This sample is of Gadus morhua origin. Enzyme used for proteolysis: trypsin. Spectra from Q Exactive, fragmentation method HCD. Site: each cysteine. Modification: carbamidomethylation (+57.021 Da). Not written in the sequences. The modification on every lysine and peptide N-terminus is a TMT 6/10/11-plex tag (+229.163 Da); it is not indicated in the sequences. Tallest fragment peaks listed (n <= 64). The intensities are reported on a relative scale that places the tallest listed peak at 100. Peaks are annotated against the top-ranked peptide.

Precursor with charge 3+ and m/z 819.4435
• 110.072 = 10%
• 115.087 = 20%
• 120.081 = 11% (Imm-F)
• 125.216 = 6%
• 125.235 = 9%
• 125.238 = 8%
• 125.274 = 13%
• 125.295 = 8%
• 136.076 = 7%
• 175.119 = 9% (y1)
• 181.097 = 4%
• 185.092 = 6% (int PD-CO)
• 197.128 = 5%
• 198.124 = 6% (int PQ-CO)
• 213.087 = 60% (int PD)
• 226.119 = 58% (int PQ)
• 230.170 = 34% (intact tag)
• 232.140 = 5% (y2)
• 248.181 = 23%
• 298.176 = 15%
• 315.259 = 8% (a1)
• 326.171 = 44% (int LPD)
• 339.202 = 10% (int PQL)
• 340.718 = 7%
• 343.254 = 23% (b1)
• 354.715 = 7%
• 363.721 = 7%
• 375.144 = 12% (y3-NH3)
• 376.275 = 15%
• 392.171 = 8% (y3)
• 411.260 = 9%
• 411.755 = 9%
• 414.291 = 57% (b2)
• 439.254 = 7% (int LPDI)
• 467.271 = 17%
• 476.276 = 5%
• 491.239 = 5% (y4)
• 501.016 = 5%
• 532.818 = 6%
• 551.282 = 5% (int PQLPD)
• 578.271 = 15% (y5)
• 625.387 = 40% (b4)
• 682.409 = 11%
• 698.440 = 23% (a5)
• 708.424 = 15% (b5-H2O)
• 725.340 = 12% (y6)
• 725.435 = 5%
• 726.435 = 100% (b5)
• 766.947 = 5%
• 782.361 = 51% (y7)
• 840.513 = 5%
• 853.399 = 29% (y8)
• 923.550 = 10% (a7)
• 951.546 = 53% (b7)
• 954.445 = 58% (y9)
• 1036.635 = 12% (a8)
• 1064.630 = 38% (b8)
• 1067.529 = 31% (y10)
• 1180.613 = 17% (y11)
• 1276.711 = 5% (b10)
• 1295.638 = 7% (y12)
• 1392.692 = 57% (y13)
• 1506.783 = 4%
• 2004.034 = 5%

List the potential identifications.
IAPNTPQLPDIITAGFSVCGR (confidence 0.99)

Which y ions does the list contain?
y1, y2, y3, y4, y5, y6, y7, y8, y9, y10, y11, y12 and y13.